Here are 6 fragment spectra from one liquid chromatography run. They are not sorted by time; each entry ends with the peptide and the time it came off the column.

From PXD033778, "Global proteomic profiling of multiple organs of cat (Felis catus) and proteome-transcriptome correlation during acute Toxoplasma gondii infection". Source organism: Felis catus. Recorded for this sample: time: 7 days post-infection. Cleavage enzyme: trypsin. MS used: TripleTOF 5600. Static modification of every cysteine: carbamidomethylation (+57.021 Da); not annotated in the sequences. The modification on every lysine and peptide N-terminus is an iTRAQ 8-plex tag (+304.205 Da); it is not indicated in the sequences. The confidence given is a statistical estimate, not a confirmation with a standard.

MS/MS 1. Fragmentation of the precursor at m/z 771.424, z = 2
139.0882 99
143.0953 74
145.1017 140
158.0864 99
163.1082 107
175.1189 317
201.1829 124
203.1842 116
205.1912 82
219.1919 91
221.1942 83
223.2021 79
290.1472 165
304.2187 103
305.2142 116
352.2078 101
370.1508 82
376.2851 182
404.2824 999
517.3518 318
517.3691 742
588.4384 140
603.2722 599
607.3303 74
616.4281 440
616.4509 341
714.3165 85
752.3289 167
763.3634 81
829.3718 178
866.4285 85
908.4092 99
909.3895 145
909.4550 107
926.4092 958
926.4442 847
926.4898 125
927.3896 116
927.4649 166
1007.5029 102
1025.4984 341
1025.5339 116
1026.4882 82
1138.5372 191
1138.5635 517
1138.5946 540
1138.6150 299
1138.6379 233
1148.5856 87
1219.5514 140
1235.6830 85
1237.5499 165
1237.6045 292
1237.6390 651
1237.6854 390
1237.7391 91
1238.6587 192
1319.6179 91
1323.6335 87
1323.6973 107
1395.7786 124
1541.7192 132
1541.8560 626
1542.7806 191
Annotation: 175.1189 y1 +R | 290.1472 y2 +D | 603.2722 y5 +PSE | 829.3718 y7 +PE | 926.4092 y8 +P | 1025.4984 y9 +V | 1138.5635 y10 +I | 404.2824 b1 +V | 517.3691 b2 +I | 616.4281 b3 +V | 714.3165 y6-H2O | 908.4092 y8-H2O | 909.3895 y8-NH3 | 376.2851 a1 | 588.4384 a3 | 1541.8560 p | 305.2142 whole tag
Proposed peptide: VIVPPEPSEDR (firm)
Retention time: 25.3 min

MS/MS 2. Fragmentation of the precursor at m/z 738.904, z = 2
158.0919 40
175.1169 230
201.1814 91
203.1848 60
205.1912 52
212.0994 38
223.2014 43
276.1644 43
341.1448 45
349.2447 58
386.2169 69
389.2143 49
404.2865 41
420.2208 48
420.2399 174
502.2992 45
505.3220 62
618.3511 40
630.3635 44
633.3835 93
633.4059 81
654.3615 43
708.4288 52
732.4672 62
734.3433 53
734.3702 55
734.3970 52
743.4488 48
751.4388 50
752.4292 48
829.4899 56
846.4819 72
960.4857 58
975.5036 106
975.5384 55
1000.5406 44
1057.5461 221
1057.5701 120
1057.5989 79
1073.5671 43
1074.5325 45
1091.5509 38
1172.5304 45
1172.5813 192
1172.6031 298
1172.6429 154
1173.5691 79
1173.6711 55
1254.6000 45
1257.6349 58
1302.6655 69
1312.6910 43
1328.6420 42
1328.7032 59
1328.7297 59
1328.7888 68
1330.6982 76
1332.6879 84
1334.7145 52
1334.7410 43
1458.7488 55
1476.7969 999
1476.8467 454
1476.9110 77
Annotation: 175.1169 y1 +R | 389.2143 y3 +VD | 502.2992 y4 +I | 630.3635 y5 +Q | 743.4488 y6 +L | 1000.5406 y8 +QE | 1057.5701 y9 +G | 420.2399 b1 +D | 734.3702 b4 +GQE | 975.5036 b6 +LQ | 1302.6655 b9 +IVD | 158.0919 y1-NH3 | 1476.7969 p
Proposed peptide: DGQELQIVDR (firm)
Retention time: 25.3 min

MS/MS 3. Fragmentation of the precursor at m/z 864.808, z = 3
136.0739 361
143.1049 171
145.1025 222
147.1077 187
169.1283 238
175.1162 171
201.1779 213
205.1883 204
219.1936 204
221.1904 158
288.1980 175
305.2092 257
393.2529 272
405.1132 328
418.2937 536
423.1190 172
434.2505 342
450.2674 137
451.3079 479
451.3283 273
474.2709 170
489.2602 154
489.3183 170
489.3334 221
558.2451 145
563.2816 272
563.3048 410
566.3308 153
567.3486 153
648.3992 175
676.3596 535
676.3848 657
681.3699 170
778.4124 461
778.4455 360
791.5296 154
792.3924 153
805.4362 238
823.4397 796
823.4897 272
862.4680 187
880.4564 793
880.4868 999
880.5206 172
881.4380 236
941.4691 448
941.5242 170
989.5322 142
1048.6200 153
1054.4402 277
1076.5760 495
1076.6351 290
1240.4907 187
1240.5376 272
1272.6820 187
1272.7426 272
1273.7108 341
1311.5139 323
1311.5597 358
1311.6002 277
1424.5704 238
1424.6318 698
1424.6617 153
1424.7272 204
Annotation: 451.3079 y1 +K | 566.3308 y2 +D | 681.3699 y3 +D | 778.4124 y4 +P | 941.4691 y5 +Y | 434.2505 b1 +E | 563.3048 b2 +E | 676.3848 b3 +I | 823.4397 b4 +F | 880.4868 b5 +G | 1076.5760 b7 +PV | 805.4362 b4-H2O | 862.4680 b5-H2O | 1272.6820 b9-H2O | 648.3992 a3 | 136.0739 Y immonium | 305.2092 whole tag
Proposed peptide: EEIFGPVLTVYVYPDDK (firm)
Retention time: 48.8 min

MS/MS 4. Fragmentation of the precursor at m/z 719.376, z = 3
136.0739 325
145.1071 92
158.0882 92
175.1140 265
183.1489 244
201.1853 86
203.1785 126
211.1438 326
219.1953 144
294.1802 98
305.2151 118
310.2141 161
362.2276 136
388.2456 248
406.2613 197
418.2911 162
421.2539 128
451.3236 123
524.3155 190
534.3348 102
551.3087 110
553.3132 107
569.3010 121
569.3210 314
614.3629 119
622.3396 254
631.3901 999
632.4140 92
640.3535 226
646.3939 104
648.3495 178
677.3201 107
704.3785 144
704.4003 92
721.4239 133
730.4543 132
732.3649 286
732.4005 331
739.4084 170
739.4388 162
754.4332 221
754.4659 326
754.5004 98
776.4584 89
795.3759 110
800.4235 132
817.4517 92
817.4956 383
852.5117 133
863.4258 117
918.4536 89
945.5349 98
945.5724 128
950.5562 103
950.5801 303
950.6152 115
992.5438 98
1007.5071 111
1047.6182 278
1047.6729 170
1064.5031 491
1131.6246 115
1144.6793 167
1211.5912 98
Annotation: 421.2539 y3 +VFR | 534.3348 y4 +I | 631.3901 y5 +P | 730.4543 y6 +V | 817.4956 y7 +S | 945.5349 y8 +Q | 406.2613 b1 +T | 569.3210 b2 +Y | 732.4005 b3 +Y | 863.4258 b4 +M | 1064.5031 b7 +SGG | 1211.5912 b8 +F | 614.3629 y5-NH3 | 1131.6246 y10-H2O | 551.3087 b2-H2O | 704.4003 a3 | 310.2141 internal VPI | 136.0739 Y immonium
Proposed peptide: TYYMSGGFQSVPIVFR (firm)
Retention time: 45.2 min

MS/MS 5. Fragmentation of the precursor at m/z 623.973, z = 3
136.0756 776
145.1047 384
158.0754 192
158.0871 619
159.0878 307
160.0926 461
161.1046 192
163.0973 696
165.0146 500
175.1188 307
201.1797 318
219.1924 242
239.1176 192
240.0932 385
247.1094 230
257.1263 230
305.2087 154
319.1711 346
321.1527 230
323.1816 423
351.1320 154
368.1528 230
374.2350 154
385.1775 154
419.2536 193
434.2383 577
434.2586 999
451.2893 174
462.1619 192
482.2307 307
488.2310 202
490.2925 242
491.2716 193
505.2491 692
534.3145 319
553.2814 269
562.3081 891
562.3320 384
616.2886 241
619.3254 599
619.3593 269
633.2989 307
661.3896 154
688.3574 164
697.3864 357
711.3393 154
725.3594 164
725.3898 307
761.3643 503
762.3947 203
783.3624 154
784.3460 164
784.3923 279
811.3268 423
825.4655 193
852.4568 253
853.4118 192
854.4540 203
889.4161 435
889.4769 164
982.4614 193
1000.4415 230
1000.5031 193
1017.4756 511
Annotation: 175.1188 y1 +R | 319.1711 y3 +GS | 160.0926 y3++ | 505.2491 y4 +W | 633.2989 y5 +Q | 761.3643 y6 +Q | 889.4161 y7 +Q | 1017.4756 y8 +Q | 434.2586 b1 +E | 562.3081 b2 +Q | 725.3898 b3 +Y | 488.2310 y4-NH3 | 616.2886 y5-NH3 | 1000.4415 y8-NH3 | 534.3145 a2 | 697.3864 a3 | 136.0756 Y immonium | 305.2087 whole tag
Proposed peptide: EQYQQQQQWGSR (firm)
Retention time: 18.9 min

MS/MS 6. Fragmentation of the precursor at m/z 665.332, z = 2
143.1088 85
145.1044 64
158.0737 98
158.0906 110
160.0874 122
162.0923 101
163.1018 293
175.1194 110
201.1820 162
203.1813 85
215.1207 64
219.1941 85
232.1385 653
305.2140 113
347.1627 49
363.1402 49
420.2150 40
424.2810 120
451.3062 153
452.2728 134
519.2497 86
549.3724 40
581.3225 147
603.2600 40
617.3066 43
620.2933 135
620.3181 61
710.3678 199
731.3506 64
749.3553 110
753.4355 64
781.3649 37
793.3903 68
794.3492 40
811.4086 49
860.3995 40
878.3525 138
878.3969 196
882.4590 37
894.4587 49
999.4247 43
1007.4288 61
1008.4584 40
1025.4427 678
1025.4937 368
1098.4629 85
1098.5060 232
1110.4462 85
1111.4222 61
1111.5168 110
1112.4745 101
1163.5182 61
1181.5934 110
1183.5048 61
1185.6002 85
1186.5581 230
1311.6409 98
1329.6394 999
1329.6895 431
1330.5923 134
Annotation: 175.1194 y1 +R | 232.1385 y2 +G | 347.1627 y3 +D | 519.2497 y5 +TA | 620.2933 y6 +T | 749.3553 y7 +E | 878.3969 y8 +E | 452.2728 b1 +F | 581.3225 b2 +E | 710.3678 b3 +E | 811.4086 b4 +T | 1098.5060 b7 +TAD | 158.0906 y1-NH3 | 603.2600 y6-NH3 | 793.3903 b4-H2O | 894.4587 b5-H2O | 424.2810 a1
Proposed peptide: FEETTADGR (firm)
Retention time: 19.1 min